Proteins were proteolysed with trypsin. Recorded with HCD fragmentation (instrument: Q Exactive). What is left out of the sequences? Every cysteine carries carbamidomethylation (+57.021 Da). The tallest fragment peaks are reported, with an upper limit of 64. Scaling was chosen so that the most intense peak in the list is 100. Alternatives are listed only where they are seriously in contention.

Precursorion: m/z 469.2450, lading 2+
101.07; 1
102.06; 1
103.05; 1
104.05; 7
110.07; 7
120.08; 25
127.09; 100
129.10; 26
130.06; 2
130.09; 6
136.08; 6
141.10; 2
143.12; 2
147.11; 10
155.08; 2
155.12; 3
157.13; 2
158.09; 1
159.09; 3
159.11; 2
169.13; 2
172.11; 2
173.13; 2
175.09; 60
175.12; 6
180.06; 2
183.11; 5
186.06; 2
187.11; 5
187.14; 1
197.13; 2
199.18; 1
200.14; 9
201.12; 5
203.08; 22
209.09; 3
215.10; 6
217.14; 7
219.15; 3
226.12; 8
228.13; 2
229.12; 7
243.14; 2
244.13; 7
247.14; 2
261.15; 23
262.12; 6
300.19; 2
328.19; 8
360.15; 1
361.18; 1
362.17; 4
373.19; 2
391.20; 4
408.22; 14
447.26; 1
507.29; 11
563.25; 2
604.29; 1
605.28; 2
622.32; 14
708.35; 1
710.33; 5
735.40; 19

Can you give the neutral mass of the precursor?
It comes to 936.475 Da, via (m/z − 1.00728) × 2.

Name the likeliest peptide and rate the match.
AMLDVFNK
Confidence: near certain, 99%
Also possible: none close

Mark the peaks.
{"imm(M)": 104.05, "imm(F)": 120.08, "y1-H2O": 129.10, "y1-NH3": 130.09, "y1": 147.11, "a2": 175.09, "internal DV-CO": 187.11, "internal LD-CO": 201.12, "b2": 203.08, "internal DV": 215.10, "internal VF-CO": 219.15, "internal LD": 229.12, "y2-H2O": 243.14, "y2-NH3": 244.13, "internal VF": 247.14, "y2": 261.15, "internal FN": 262.12, "internal LDV": 328.19, "internal MLD": 360.15, "internal VFN": 361.18, "internal DVF": 362.17, "y3-NH3": 391.20, "y3": 408.22, "y4": 507.29, "y5-NH3": 605.28, "y5": 622.32, "y6": 735.40}

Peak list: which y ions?
y1, y2, y3, y4, y5 and y6.